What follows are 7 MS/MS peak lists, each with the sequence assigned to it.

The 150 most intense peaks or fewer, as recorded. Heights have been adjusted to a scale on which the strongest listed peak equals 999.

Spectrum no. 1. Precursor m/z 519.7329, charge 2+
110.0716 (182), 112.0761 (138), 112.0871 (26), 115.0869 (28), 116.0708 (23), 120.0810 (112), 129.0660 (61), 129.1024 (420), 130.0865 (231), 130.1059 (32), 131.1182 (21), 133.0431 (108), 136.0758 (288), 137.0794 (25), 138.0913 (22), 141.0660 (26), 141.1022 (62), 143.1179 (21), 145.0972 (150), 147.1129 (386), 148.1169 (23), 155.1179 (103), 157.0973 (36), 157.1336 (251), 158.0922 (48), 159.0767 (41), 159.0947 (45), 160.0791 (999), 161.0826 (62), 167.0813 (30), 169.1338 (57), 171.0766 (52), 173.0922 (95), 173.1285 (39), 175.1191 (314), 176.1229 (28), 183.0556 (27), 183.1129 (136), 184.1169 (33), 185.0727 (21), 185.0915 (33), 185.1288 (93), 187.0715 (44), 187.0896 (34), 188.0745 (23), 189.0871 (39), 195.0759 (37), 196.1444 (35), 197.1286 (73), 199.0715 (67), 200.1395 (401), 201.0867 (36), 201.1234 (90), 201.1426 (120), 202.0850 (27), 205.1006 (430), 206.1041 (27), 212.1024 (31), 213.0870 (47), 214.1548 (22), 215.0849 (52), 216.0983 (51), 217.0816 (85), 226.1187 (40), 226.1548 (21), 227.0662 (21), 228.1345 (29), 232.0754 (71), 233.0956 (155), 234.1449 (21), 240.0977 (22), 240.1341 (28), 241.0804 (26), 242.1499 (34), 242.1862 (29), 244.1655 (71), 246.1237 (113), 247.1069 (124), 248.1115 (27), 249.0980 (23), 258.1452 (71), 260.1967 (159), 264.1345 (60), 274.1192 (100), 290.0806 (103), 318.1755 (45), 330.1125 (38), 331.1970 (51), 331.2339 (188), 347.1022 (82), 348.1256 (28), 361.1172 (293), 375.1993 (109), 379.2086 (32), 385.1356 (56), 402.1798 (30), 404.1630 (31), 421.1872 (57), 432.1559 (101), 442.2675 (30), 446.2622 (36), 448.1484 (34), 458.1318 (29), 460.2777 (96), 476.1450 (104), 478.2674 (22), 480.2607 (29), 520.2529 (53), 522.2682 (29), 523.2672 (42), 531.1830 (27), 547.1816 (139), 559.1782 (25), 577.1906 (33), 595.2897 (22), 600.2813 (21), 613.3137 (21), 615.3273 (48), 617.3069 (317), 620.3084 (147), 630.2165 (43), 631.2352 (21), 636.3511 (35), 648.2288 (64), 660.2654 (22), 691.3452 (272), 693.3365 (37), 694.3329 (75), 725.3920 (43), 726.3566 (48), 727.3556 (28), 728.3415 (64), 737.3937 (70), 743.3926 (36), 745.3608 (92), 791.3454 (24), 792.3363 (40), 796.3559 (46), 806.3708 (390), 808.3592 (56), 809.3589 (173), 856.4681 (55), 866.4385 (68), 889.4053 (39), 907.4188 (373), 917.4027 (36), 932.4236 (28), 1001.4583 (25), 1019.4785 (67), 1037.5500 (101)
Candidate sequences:
* MTDAC[Carbamidomethyl]EALK - confident, 99%
Elemental formula: C41H71N11O16S2
Protein: SFRICE_007299 (LOC126913093, A0A2H1WM04)
Peaks accounted for: 129.1024 (y1-H2O), 130.0865 (y1-NH3), 130.1059 (y1-H2O 13C), 133.0431 (immonium C(cam)), 147.1129 (y1), 148.1169 (y1 13C), 205.1006 (a2), 206.1041 (a2 13C), 215.0849 (b2-H2O), 233.0956 (b2), 242.1862 (y2-H2O), 260.1967 (y2), 330.1125 (b3-H2O), 331.2339 (y3), 347.1022 (DAC[Carbamidomethyl] internal), 348.1256 (b3), 361.1172 (AC[Carbamidomethyl]E internal), 432.1559 (AC[Carbamidomethyl]EA internal), 442.2675 (y4-H2O), 448.1484 (TDAC[Carbamidomethyl] internal), 460.2777 (y4), 476.1450 (DAC[Carbamidomethyl]E internal), 620.3084 (y5), 691.3452 (y6), 806.3708 (y7), 889.4053 (y8-H2O), 907.4188 (y8)

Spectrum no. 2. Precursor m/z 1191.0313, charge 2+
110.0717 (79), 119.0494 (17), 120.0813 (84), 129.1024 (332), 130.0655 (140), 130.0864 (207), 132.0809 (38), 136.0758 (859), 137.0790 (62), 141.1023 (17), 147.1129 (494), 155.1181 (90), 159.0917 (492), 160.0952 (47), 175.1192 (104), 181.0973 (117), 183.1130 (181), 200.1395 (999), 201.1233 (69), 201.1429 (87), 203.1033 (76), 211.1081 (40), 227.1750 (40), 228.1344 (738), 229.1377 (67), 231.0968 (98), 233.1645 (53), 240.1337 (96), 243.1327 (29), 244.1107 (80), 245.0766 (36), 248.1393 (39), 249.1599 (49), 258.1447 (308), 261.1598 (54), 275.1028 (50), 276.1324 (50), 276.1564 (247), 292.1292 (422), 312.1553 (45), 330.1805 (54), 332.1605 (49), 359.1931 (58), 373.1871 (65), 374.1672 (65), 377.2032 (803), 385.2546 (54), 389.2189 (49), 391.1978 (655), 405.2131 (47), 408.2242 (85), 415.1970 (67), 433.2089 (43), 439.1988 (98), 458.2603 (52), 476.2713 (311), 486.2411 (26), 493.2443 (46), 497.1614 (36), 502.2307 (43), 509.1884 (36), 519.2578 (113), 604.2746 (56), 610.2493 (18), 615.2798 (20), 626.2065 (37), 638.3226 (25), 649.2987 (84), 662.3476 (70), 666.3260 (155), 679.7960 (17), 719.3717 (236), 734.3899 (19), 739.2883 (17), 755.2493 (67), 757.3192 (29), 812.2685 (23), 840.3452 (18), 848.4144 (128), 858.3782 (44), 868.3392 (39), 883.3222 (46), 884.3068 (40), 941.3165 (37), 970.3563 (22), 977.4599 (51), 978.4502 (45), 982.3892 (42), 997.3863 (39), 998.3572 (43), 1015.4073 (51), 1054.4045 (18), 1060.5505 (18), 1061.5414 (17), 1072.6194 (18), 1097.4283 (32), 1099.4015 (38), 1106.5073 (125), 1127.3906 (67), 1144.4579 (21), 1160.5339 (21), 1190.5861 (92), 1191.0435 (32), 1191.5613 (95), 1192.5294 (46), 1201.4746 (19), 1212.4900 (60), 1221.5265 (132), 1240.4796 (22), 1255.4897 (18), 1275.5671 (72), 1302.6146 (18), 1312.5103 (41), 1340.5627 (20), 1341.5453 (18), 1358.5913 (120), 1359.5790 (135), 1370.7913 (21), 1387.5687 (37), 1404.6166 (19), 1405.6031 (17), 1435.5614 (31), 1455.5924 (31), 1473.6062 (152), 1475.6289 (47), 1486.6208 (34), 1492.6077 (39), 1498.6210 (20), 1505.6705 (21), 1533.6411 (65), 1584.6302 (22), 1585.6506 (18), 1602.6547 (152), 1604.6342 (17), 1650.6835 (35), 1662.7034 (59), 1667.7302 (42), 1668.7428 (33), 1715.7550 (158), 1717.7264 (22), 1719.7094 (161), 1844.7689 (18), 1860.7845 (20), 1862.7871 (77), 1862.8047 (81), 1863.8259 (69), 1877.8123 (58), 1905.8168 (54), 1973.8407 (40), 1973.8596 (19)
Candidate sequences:
* NLYQFLEDHDEEEGWVTEK - confident, 99%
Elemental formula: C106H149N25O38
Peaks accounted for: 110.0717 (immonium H), 120.0813 (immonium F), 129.1024 (y1-H2O), 130.0864 (y1-NH3), 136.0758 (immonium Y), 137.0790 (immonium Y 13C), 147.1129 (y1), 159.0917 (immonium W), 160.0952 (immonium W 13C), 183.1130 (VT-H2O internal), 200.1395 (a2), 201.1233 (VT internal), 201.1429 (a2 13C), 203.1033 (TE-CO internal), 211.1081 (b2-NH3), 228.1344 (b2), 229.1377 (b2 13C), 231.0968 (TE internal), 233.1645 (FL-CO internal), 243.1327 (LE internal), 245.0766 (ED internal), 248.1393 (QF-CO internal), 258.1447 (y2-H2O), 261.1598 (FL internal), 276.1324 (QF internal), 276.1564 (y2), 292.1292 (YQ internal), 359.1931 (y3-H2O), 373.1871 (b3-H2O), 374.1672 (b3-NH3), 377.2032 (y3), 389.2189 (QFL internal), 391.1978 (b3), 405.2131 (LYQ internal), 439.1988 (YQF internal), 458.2603 (y4-H2O), 476.2713 (y4), 497.1614 (EDHD internal), 502.2307 (b4-NH3), 519.2578 (b4), 649.2987 (b5-NH3), 662.3476 (y5), 666.3260 (b5), 679.7960 (y11²⁺), 719.3717 (y6), 848.4144 (y7), 858.3782 (y14²⁺), 977.4599 (y8), 1106.5073 (y9), 1160.5339 (b9), 1221.5265 (y10), 1275.5671 (b10), 1340.5627 (y11-H2O), 1341.5453 (y11-NH3), 1358.5913 (y11), 1387.5687 (b11-NH3), 1404.6166 (b11), 1455.5924 (y12-H2O), 1473.6062 (y12), 1533.6411 (b12), 1584.6302 (y13-H2O), 1602.6547 (y13), 1662.7034 (b13), 1715.7550 (y14), 1719.7094 (b14), 1862.8047 (y15), 1905.8168 (b15), 1973.8407 (y16-NH3)

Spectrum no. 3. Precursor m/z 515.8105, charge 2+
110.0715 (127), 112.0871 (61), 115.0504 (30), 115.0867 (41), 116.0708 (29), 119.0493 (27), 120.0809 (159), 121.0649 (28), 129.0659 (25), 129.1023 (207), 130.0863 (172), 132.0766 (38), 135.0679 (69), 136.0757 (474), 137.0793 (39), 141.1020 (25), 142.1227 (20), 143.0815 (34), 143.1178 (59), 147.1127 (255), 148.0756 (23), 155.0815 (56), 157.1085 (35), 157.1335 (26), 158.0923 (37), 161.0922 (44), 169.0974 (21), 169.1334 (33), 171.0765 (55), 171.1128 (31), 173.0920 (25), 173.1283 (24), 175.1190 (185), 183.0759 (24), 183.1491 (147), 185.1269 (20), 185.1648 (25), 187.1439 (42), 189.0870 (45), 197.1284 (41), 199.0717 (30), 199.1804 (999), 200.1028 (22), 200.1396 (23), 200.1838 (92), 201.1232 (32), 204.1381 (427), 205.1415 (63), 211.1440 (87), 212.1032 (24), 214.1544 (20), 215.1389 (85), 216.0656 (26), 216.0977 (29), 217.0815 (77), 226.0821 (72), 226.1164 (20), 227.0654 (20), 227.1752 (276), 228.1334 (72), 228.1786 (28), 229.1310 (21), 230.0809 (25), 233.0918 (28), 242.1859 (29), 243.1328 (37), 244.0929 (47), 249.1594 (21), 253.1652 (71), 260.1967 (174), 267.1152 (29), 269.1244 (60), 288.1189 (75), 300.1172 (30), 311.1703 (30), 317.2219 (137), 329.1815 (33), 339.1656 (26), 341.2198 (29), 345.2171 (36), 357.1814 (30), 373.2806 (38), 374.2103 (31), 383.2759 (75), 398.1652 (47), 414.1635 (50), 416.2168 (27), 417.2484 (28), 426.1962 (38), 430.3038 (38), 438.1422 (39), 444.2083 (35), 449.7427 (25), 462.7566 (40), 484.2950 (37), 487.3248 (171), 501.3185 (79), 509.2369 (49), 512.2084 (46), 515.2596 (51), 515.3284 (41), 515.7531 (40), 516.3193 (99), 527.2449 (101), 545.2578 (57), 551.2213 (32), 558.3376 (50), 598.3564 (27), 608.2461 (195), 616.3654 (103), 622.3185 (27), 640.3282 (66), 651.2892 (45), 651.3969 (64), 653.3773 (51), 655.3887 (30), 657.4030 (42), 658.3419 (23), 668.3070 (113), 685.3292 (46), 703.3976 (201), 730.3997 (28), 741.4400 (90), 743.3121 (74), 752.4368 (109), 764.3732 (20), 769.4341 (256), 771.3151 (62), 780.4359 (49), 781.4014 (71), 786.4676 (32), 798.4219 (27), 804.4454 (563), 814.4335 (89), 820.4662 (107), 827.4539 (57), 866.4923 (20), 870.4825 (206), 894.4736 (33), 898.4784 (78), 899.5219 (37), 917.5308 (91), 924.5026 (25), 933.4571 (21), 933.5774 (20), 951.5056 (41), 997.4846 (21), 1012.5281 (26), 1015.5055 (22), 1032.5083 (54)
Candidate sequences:
* LLTSEGGLLK - fairly confident, 90%
* LLTSEGGILK - doubtful, 10%
These differ only by I and L, which have the same mass.
Elemental formula: C46H83N11O15
Peaks accounted for (first sequence): 129.1023 (y1-H2O), 130.0863 (y1-NH3), 147.1127 (y1), 199.1804 (a2), 200.1838 (a2 13C), 226.0821 (EGG-H2O internal), 227.1752 (b2), 228.1334 (GGL internal), 228.1786 (b2 13C), 242.1859 (y2-H2O), 244.0929 (EGG internal), 260.1967 (y2), 341.2198 (GGLL internal), 373.2806 (y3), 430.3038 (y4), 487.3248 (y5), 598.3564 (y6-H2O), 616.3654 (y6), 640.3282 (b7-H2O), 658.3419 (b7), 703.3976 (y7), 804.4454 (y8), 866.4923 (b9-H2O), 899.5219 (y9-H2O), 917.5308 (y9)

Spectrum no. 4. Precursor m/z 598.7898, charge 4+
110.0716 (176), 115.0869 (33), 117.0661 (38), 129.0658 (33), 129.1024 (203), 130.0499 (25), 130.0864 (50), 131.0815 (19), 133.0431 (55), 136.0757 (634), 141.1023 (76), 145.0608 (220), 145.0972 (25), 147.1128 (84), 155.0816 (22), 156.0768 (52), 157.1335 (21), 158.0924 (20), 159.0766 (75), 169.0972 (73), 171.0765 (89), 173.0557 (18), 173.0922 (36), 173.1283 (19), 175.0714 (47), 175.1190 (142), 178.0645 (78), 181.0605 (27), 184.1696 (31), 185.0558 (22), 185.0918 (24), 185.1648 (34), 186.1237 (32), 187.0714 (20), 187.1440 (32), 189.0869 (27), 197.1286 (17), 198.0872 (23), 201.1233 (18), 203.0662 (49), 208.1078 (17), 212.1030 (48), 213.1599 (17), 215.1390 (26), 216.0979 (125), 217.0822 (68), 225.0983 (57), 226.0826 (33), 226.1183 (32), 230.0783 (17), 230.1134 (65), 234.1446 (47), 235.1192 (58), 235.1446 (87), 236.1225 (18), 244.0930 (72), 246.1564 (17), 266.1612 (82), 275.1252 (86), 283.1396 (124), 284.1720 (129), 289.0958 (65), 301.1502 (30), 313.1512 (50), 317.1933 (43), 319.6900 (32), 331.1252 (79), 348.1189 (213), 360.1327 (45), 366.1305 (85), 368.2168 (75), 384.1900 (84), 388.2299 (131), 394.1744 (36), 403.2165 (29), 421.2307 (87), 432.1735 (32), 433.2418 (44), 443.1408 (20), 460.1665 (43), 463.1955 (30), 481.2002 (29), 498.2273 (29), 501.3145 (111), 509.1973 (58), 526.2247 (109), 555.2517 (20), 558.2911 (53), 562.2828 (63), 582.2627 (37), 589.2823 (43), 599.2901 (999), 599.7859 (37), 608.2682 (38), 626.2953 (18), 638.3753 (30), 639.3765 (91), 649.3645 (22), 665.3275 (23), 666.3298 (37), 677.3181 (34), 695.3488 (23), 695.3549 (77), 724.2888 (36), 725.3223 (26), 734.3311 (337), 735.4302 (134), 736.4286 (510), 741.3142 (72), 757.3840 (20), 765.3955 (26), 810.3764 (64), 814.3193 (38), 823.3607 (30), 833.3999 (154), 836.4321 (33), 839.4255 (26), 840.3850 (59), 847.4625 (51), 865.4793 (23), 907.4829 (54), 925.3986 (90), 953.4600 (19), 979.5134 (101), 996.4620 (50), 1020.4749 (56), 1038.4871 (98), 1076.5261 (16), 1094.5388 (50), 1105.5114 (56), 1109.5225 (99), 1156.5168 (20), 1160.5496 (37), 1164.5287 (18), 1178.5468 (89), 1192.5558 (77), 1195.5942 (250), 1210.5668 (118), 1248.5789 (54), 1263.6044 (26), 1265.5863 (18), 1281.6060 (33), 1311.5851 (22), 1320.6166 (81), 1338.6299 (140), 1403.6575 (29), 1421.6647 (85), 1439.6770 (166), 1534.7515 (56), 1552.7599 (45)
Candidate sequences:
* SGAPANGGEVLTGATAIDDHHHHK - confident, 99%
Elemental formula: C100H154N34O35
Peaks accounted for: 110.0716 (immonium H), 117.0661 (a2), 129.1024 (y1-H2O), 130.0864 (y1-NH3), 145.0608 (b2), 147.1128 (y1), 198.0872 (b3-H2O), 212.1030 (TGA-H2O internal), 216.0979 (b3), 226.0826 (GGE-H2O internal), 226.1183 (GAP internal), 230.1134 (TGA internal), 244.0930 (GGE internal), 266.1612 (y2-H2O), 283.1396 (PAN internal), 284.1720 (y2), 301.1502 (GATA internal), 313.1512 (b4), 384.1900 (b5), 421.2307 (y3), 481.2002 (b6-NH3), 498.2273 (b6), 526.2247 (PANGGE internal), 555.2517 (b7), 558.2911 (y4), 695.3549 (y5), 724.2888 (b9-NH3), 741.3142 (b9), 810.3764 (y6), 823.3607 (b10-NH3), 840.3850 (b10), 925.3986 (y7), 953.4600 (b11), 996.4620 (y19-NH3²⁺), 1020.4749 (y8-H2O), 1038.4871 (y8), 1109.5225 (y9), 1192.5558 (y10-H2O), 1210.5668 (y10), 1263.6044 (y11-H2O), 1281.6060 (y11), 1320.6166 (y12-H2O), 1338.6299 (y12), 1421.6647 (y13-H2O), 1439.6770 (y13), 1534.7515 (y14-H2O), 1552.7599 (y14)

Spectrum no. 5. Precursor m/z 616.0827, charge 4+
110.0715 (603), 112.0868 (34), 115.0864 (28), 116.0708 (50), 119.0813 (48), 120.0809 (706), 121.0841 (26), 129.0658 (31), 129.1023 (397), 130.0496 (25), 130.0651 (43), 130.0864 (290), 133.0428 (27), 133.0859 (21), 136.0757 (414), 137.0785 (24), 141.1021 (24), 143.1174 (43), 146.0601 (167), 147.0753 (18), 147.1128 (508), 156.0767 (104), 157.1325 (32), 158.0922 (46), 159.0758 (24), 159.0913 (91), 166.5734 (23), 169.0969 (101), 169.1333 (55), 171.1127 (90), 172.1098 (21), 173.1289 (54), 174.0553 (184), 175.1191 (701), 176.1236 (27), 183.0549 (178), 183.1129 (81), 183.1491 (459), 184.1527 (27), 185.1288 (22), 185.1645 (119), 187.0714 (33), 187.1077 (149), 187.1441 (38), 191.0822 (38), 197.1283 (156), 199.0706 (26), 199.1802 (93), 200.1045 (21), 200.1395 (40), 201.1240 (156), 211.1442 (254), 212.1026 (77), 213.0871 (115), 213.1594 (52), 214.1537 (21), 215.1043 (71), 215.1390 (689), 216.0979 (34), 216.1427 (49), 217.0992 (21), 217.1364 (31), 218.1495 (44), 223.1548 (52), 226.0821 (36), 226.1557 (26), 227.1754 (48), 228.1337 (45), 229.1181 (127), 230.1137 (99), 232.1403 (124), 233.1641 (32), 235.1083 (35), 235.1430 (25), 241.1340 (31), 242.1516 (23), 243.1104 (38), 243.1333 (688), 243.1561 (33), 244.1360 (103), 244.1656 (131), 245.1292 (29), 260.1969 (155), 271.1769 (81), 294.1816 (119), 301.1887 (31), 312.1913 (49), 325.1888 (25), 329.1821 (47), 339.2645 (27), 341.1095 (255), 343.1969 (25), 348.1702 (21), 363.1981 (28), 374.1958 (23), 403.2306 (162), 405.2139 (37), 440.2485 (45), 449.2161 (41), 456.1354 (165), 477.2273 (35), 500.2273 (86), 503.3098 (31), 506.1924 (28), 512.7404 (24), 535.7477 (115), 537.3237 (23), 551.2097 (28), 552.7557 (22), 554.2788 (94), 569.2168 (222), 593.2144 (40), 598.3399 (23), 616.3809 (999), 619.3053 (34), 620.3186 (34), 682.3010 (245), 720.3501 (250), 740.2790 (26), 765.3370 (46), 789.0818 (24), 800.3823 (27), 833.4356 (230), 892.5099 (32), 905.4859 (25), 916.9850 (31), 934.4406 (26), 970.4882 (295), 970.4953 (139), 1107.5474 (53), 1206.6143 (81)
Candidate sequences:
* LEIPLTQLM[Oxidation]TVVHHITTDIDR - fairly confident, 90%
Elemental formula: C108H181N29O34S
Peaks accounted for: 110.0715 (immonium H), 112.0868 (immonium R-NH3), 158.0922 (y1-NH3), 175.1191 (y1), 176.1236 (y1 13C), 215.1390 (a2), 216.1427 (a2 13C), 243.1333 (b2), 244.1360 (b2 13C), 294.1816 (PLT-H2O internal), 312.1913 (PLT internal), 325.1888 (LTQ-H2O internal), 343.1969 (LTQ internal), 374.1958 (VHH internal), 403.2306 (y3), 440.2485 (PLTQ internal), 554.2788 (y9²⁺), 619.3053 (y5), 720.3501 (y6), 833.4356 (y7), 970.4953 (y8), 1107.5474 (y9), 1206.6143 (y10)

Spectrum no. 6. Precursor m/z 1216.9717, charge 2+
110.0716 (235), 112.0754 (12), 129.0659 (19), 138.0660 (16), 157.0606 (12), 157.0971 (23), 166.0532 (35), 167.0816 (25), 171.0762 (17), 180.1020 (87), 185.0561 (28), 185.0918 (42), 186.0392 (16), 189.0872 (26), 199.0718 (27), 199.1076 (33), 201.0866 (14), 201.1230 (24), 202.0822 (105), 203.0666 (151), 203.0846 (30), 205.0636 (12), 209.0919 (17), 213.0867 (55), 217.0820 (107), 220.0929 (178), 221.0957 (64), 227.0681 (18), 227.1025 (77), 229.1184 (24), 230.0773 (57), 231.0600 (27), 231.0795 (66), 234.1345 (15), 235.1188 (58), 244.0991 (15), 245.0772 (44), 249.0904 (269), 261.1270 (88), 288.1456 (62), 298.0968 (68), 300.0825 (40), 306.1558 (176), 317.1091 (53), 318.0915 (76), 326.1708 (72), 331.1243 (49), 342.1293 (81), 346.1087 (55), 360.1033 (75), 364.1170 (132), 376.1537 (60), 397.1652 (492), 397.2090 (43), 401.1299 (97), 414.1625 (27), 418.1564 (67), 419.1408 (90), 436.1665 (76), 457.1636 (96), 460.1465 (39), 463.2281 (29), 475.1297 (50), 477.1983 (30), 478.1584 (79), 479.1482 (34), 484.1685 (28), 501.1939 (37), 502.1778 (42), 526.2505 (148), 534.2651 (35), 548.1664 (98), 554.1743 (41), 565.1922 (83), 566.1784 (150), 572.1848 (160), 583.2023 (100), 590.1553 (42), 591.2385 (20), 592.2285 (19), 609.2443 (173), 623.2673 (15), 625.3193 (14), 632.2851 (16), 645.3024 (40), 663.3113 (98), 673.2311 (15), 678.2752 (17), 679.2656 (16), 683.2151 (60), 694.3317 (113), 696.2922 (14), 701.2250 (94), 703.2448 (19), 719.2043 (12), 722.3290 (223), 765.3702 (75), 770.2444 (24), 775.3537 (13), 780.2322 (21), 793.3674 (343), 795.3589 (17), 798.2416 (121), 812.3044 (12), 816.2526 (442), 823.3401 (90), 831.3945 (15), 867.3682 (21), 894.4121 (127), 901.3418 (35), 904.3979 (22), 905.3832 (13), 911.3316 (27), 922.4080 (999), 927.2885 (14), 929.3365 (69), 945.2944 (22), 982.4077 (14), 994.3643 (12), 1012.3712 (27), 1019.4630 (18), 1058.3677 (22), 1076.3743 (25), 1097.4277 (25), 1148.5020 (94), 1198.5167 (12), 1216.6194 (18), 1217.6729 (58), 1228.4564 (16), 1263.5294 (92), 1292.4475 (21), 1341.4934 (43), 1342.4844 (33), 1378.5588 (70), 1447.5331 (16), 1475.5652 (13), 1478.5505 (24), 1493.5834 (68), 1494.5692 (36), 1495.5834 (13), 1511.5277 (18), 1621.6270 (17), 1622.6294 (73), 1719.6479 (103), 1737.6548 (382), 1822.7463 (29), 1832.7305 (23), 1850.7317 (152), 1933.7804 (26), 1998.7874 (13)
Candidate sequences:
* VC[Carbamidomethyl]HPDLAEPEDDDEDIM[Oxidation]TDNS - confident, 99%
Elemental formula: C96H145N25O45S2
Protein: Gastrula zinc finger protein XlCGF17.1 (LOC118280325, A0A2H1V4N7)
Peaks accounted for: 110.0716 (immonium H), 185.0918 (PD-CO internal), 189.0872 (TD-CO internal), 199.0718 (TD-H2O internal), 199.1076 (EP-CO internal), 201.0866 (AE internal), 201.1230 (DL-CO internal), 202.0822 (y2-H2O), 203.0666 (y2-NH3), 203.0846 (y2-H2O 13C), 209.0919 (EP-H2O internal), 213.0867 (PD internal), 217.0820 (TD internal), 220.0929 (y2), 221.0957 (M[Oxidation]T-CO internal), 227.0681 (ED-H2O internal), 227.1025 (EP internal), 229.1184 (DL internal), 230.0773 (DN internal), 231.0600 (DD internal), 231.0795 (M[Oxidation]T-H2O internal), 235.1188 (HP internal), 245.0772 (ED internal), 249.0904 (M[Oxidation]T internal), 261.1270 (IM[Oxidation] internal), 298.0968 (C[Carbamidomethyl]H internal), 317.1091 (y3-H2O), 318.0915 (y3-NH3), 326.1708 (PDL internal), 331.1243 (TDN internal), 342.1293 (PED internal), 346.1087 (M[Oxidation]TD-H2O internal), 360.1033 (EDD internal), 364.1170 (M[Oxidation]TD internal), 376.1537 (DIM[Oxidation] internal), 397.1652 (b3), 397.2090 (PDLA internal), 418.1564 (y4-H2O), 419.1408 (y4-NH3), 436.1665 (y4), 463.2281 (HPDL internal), 475.1297 (EDDD internal), 477.1983 (DIM[Oxidation]T internal), 478.1584 (M[Oxidation]TDN internal), 526.2505 (PDLAE internal), 565.1922 (y5-H2O), 566.1784 (y5-NH3), 572.1848 (PEDDD internal), 583.2023 (y5), 591.2385 (b5-H2O), 609.2443 (b5), 623.2673 (b11-H2O²⁺), 632.2851 (y6-CH4SO), 678.2752 (y6-H2O), 679.2656 (y6-NH3), 694.3317 (a6), 696.2922 (y6), 701.2250 (PEDDDE internal), 722.3290 (b6), 765.3702 (a7), 775.3537 (b7-H2O), 793.3674 (b7), 894.4121 (a8), 904.3979 (b8-H2O), 922.4080 (b8), 1019.4630 (b9), 1148.5020 (b10), 1263.5294 (b11), 1378.5588 (b12), 1447.5331 (y13-CH4SO), 1475.5652 (b13-H2O), 1493.5834 (b13), 1511.5277 (y13), 1622.6294 (b14), 1719.6479 (b15-H2O), 1737.6548 (b15), 1822.7463 (a16), 1832.7305 (b16-H2O), 1850.7317 (b16), 1933.7804 (b17-CH4SO)

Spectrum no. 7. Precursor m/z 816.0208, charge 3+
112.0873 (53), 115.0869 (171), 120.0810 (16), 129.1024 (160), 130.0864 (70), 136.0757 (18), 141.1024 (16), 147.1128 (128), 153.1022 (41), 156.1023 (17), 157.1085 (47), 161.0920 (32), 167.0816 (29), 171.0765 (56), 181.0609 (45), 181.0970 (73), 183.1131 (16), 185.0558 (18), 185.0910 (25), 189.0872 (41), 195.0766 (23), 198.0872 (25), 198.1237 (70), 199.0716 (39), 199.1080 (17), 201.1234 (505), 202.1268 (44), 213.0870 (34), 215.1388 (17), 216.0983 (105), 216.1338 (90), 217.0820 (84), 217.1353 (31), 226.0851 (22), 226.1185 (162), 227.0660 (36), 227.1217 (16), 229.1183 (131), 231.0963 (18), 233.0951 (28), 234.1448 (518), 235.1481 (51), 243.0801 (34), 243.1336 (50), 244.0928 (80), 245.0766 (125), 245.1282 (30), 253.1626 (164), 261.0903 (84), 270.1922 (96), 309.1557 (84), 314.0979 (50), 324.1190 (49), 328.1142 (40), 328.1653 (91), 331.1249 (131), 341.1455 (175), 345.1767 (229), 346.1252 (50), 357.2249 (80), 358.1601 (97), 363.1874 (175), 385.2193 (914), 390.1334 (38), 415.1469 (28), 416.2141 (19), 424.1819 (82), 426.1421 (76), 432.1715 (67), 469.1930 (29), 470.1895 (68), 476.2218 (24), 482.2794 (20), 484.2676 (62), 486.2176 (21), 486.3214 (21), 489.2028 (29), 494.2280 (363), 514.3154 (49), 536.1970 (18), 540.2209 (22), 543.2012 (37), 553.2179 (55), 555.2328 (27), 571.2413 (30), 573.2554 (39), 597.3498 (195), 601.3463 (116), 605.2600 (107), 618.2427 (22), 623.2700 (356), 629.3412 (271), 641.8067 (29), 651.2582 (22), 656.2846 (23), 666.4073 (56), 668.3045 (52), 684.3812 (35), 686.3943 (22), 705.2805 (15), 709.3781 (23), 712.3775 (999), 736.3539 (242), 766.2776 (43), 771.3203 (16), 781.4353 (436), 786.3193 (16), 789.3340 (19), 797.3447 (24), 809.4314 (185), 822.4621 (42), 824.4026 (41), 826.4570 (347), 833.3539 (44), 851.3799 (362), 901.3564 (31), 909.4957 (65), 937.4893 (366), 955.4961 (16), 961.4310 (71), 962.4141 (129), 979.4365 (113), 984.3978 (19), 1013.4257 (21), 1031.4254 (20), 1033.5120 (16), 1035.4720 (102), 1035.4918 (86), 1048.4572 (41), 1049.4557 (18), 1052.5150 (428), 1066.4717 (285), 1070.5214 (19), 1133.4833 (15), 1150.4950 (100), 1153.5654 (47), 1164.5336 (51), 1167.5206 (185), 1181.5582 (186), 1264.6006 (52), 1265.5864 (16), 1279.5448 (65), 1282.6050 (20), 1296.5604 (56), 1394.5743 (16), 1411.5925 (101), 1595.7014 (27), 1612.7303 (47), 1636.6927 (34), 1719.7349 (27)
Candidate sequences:
* RISM[Oxidation]VSM[Oxidation]NSEESAESERNDDK - fairly confident, 90%
Elemental formula: C93H156N30O43S2
Peaks accounted for: 112.0873 (immonium R-NH3), 129.1024 (y1-H2O), 130.0864 (y1-NH3), 147.1128 (y1), 189.0872 (y3²⁺), 253.1626 (b2-NH3), 270.1922 (b2), 357.2249 (b3), 476.2218 (b8²⁺), 1133.4833 (y10-NH3), 1150.4950 (y10), 1167.5206 (b10), 1279.5448 (y11), 1296.5604 (b11)

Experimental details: Species listed for the study: Spodoptera frugiperda and Trichoplusia ni. Protein cleavage by trypsin. These are deconvoluted peaks, so an ion of higher charge, the precursor included, can appear at its 1+ m/z.